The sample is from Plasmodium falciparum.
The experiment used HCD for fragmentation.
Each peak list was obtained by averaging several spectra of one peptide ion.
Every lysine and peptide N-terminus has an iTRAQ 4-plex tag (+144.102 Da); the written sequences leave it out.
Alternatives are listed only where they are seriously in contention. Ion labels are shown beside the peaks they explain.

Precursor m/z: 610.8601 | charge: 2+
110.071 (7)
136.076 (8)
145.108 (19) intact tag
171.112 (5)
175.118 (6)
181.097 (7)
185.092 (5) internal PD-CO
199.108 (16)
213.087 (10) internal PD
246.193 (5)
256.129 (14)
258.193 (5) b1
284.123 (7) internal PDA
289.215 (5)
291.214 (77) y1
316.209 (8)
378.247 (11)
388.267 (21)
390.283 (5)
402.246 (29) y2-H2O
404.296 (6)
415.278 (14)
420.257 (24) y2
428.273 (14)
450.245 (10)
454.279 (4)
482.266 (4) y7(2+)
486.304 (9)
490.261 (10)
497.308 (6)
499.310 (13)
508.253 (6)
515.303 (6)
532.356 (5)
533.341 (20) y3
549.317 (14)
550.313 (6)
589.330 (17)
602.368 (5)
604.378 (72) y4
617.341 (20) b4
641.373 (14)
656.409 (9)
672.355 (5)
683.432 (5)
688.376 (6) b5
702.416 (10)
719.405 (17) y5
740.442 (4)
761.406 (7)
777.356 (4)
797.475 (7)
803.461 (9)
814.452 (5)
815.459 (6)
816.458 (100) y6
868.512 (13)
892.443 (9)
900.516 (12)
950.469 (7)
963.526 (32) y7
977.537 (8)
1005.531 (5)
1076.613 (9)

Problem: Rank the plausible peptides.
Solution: LFPDALEK, 99%